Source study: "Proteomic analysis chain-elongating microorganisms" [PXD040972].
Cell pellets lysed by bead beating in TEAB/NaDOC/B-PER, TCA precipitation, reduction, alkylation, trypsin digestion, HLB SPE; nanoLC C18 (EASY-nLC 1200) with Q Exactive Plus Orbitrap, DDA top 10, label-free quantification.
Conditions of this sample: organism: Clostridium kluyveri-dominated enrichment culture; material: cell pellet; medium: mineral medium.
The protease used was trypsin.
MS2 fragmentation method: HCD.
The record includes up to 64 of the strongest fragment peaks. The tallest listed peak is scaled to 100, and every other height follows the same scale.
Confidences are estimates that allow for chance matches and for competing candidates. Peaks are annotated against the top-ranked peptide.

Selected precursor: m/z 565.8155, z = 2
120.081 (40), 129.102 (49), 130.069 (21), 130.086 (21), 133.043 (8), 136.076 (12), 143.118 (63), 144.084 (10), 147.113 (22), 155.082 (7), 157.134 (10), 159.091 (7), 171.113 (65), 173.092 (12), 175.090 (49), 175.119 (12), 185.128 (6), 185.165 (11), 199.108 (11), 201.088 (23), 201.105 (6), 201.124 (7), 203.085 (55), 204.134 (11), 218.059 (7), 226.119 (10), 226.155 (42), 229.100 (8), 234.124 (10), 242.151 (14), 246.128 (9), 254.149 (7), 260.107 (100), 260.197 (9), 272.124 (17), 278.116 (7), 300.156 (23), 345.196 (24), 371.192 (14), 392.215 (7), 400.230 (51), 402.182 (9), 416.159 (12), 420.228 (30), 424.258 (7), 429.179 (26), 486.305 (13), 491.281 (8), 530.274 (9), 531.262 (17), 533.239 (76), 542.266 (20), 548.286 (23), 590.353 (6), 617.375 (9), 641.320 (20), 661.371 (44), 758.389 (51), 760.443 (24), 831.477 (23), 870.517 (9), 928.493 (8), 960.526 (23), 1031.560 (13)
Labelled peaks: 171.113: b2, 143.118: a2, 129.102: y1-H2O, 661.371: y5, 420.228: y3, 760.443: y6, 300.156: b3, 831.477: y7, 548.286: y4, 960.526: y8, 147.113: y1, 130.086: y1-NH3, 272.124: AEA internal, 531.262: y4-NH3, 371.192: b4, 1031.560: y9, 260.197: y2, 402.182: IQC[Carbamidomethyl] internal, 530.274: y4-H2O, 133.043: imm C(cam)
Peptide matches:
1) VAEAVIQC[Carbamidomethyl]LK, 99%
Elemental formula: C49H87N13O15S
Calculated monoisotopic mass: 1129.6165 Da
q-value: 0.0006
Order not shown by the fragments: none